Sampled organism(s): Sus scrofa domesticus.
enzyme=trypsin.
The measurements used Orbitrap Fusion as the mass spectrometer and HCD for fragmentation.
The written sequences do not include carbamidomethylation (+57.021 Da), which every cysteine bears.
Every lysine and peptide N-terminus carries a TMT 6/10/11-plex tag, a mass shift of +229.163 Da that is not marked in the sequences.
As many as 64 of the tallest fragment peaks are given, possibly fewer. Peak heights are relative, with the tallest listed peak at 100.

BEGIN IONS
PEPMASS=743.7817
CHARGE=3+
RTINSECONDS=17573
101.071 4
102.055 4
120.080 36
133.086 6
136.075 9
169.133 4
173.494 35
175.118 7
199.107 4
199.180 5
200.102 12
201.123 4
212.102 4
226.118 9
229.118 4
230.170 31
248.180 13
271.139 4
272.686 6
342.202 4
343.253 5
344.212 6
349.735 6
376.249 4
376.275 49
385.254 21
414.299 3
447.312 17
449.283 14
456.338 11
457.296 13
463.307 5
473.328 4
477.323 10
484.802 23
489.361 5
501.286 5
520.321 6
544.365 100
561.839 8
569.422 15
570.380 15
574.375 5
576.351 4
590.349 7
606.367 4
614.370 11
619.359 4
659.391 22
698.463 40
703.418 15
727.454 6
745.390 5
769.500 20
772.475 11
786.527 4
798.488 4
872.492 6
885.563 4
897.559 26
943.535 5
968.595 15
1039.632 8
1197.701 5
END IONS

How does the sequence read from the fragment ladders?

The precursor's neutral mass is 2228.323 Da, given m/z 743.7817 and charge 3+.

y series | from C-terminus | start H2O + H+ (19.018):
y1 376.275: +357.257 = K(+229.16)
y2 447.312: +71.037 = A
y3 544.365: +97.053 = P
y4 659.391: +115.026 = D
y5 772.475: +113.084 = L/I
y6 885.563: +113.088 = L/I
Last y ion to MH+: 1343.77 = a stretch that the mass alone does not identify

The b series goes from the N-terminus, and its starting value is a proton (1.007):
b1 343.253: +342.246 = L/I with the terminal +229.16
b2 456.338: +113.085 = L/I
b3 569.422: +113.084 = L/I
b4 698.463: +129.041 = E
b5 769.500: +71.037 = A
b6 897.559: +128.059 = Q
b7 968.595: +71.036 = A
b8 1039.632: +71.037 = A
b10 1197.701: +158.069 = maybe A + S, or G + T; order not shown

Across the two ladders, b 1197.701 to the complement of y 885.563: 147.07 = F

The steps fix LLLEAQAA<158.069>FLLDPAK, where a mass stands for residues that they leave open. L is written for L/I.

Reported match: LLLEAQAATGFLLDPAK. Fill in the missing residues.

Gap 158.069 -> TG (158.069)
Its calculated mass is 2228.319 Da, and the precursor gives 2228.323.

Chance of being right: 0.99
Fragment annotation:
544.37  y3
376.28  y1
698.46  b4
120.08  immonium F
230.17  intact tag
897.56  b6
659.39  y4
769.50  b5
447.31  y2
569.42  b3
968.60  b7
200.10  AQ internal
772.48  y5
456.34  b2
1039.63  b8
272.69  y3++
343.25  b1
1197.70  b10
101.07  immonium Q
885.56  y6
229.12  LD internal
201.12  LD-CO internal
342.20  LLD internal
102.06  immonium E
271.14  AQA internal